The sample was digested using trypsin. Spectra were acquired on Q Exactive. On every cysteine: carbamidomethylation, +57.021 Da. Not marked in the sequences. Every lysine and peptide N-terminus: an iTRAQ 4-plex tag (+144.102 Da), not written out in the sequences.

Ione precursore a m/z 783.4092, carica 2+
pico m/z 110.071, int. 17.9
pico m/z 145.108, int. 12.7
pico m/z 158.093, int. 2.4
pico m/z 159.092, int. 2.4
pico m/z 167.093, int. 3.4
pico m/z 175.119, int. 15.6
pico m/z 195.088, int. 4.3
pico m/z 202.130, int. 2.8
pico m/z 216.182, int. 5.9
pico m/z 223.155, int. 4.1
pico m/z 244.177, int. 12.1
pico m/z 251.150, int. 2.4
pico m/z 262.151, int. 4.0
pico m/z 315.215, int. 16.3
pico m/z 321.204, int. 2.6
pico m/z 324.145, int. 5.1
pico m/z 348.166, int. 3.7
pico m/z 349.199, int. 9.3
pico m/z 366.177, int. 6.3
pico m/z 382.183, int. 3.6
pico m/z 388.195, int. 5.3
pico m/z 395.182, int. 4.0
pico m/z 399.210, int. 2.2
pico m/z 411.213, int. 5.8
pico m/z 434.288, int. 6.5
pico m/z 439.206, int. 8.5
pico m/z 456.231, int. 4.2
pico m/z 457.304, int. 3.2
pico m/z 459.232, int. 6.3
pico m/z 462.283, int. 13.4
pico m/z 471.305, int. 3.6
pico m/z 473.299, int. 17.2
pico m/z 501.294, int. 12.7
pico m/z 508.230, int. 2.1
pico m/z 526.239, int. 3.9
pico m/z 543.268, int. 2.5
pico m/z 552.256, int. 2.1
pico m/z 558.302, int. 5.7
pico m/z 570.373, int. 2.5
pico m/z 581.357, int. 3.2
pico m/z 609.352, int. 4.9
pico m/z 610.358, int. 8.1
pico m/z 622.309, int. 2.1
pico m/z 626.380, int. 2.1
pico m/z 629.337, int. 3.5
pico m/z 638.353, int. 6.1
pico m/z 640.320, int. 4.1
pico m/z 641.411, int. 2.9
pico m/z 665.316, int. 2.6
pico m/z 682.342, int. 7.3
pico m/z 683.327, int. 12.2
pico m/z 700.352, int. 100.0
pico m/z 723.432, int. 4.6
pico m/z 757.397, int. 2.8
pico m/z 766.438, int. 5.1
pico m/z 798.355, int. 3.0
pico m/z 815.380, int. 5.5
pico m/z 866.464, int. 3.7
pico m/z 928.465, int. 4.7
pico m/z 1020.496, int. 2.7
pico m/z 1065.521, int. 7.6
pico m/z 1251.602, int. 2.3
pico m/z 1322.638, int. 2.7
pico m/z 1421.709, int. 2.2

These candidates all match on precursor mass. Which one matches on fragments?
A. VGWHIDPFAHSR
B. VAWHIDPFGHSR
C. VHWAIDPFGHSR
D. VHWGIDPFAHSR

VAWHIDPFGHSR, listed as B. Matched b and y ions: 5 for A, 15 for B, 11 for C and 5 for D.

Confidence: high
Matched peaks: imm. H (110.071), cleaved tag (145.108), y1-NH3 (158.093), imm. W (159.092), internal GH-CO (167.093), y1 (175.119), internal GH (195.088), a1 (216.182), internal HI-CO (223.155), b1 (244.177), internal HI (251.150), y2 (262.151), b2 (315.215), internal WH (324.145), internal HID (366.177), y3-NH3 (382.183), internal AWH (395.182), y3 (399.210), y4-NH3 (439.206), y4 (456.231), a3 (473.299), b3 (501.294), internal PFGHS (526.239), internal WHID (552.256), a4 (610.358), b4 (638.353), y6-H2O (682.342), y6-NH3 (683.327), y6 (700.352), y7-NH3 (798.355), y7 (815.380), b6 (866.464), y8 (928.465), y9 (1065.521), y10 (1251.602), y11 (1322.638)